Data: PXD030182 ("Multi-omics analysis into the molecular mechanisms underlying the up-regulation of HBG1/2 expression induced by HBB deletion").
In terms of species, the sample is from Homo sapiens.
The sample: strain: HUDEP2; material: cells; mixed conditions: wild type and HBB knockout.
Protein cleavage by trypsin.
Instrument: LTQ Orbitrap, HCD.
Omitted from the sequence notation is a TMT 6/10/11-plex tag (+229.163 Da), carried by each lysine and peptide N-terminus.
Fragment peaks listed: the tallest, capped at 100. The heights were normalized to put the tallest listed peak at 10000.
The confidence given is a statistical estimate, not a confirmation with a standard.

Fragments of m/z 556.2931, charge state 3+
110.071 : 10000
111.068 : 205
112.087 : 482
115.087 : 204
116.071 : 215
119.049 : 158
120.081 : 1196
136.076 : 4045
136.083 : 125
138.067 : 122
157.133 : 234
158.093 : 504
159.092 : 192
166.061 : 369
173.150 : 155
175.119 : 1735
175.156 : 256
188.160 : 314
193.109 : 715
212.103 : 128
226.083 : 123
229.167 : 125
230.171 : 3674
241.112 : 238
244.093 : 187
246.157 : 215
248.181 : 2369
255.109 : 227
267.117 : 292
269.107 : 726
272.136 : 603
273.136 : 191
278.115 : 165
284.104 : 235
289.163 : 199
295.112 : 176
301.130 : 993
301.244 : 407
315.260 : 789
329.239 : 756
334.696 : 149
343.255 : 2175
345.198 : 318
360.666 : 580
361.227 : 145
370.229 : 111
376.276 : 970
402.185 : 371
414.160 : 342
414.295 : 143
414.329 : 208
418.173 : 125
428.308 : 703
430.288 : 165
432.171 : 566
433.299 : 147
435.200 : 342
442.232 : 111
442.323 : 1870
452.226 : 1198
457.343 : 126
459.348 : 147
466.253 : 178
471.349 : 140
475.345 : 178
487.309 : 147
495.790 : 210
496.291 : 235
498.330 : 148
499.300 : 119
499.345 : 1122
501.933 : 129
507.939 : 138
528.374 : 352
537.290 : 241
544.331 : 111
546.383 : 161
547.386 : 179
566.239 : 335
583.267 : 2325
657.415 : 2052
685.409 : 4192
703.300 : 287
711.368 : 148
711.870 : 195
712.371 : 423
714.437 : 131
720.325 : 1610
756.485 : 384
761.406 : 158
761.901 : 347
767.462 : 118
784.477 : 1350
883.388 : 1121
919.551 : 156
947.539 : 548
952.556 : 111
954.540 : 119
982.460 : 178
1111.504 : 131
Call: LVNEVYHMYNR (firm, 99%)
Formula: C72[13C]4H116N19[15N]O20S
Mass error: +4.5 ppm
Cleavages seen: 10 of 10
Protein match: Mismatch repair endonuclease PMS2 (PMS2, P54278)
Protein's organism: Homo sapiens
Neutral mass: 1665.857 Da
Order taken from the database: none
Interpreted peaks: 110.07 is immonium H, 685.41 is b(4), 136.08 is immonium Y, 230.17 is whole tag, 583.27 is y(4), 343.26 is b(1), 657.42 is a(4), 442.32 is b(2), 175.12 is y(1), 720.33 is y(5), 784.48 is b(5), 452.23 is y(3), 883.39 is y(6), 301.13 is int(YH), 315.26 is a(1), 269.11 is int(HM), 272.14 is y(2)-NH3, 360.67 is y(5)^2+, 432.17 is int(YHM), 947.54 is b(6), 158.09 is y(1)-NH3, 112.09 is immonium R-NH3, 756.49 is a(5), 528.37 is a(3), 435.20 is y(3)-NH3, 566.24 is y(4)-NH3, 267.12 is int(MY-CO), 703.30 is y(5)-NH3, 241.11 is int(HM-CO), 414.33 is a(2), 289.16 is y(2), 273.14 is int(YH-CO), 244.09 is int(NE), 982.46 is y(7), 295.11 is int(MY), 278.12 is int(YN), 919.55 is a(6), 1111.50 is y(8), 226.08 is int(NE-H2O), 442.23 is int(VNEV)